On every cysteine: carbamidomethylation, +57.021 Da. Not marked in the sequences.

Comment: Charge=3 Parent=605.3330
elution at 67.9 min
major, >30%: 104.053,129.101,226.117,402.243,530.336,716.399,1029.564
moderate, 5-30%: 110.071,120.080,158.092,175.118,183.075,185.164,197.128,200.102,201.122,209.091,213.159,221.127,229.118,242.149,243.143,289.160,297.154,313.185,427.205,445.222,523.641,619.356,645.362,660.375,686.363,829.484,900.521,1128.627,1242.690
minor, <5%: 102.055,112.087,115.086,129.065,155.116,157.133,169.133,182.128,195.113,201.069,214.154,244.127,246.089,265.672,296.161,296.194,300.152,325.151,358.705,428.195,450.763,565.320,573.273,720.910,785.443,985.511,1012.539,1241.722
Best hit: MNKAQLVEAIADKLGGR
Reliability: 0.99
Other candidates: none
Mass error: -6.0 ppm | Share of listed intensity explained: 66% | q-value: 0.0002 | Residues whose order the peaks leave open: M1-N2
Fragment matches:
102.055  imm E
104.053  imm M
112.087  imm R-NH3
158.092  y1-NH3
175.118  y1
185.164  int LV-CO
200.102  int AQ
201.122  int VE-CO
213.159  int LV
214.154  int QL-CO
229.118  int VE
242.149  int QL
243.143  int NK
244.127  int DK
246.089  b2
265.672  y5²⁺
289.160  y3
300.152  int VEA
313.185  int AQL
358.705  y7²⁺
402.243  y4
427.205  b4-H2O
428.195  b4-NH3
445.222  b4
450.763  y9²⁺
523.641  y15³⁺
530.336  y5
573.273  b5
645.362  y6
686.363  b6
716.399  y7
720.910  y14²⁺
829.484  y8
900.521  y9
985.511  b9
1012.539  y10-NH3
1029.564  y10
1128.627  y11
1241.722  y12

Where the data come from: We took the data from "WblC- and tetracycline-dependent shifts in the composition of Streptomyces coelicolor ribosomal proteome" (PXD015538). Species: Streptomyces coelicolor A3(2). Recorded for this sample: strain: A3(2); material: 70S ribosome fraction; genotype: wild type; treatment: untreated. The peptides come from proteins digested with trypsin. Fragmentation by HCD; spectra measured on Q Exactive.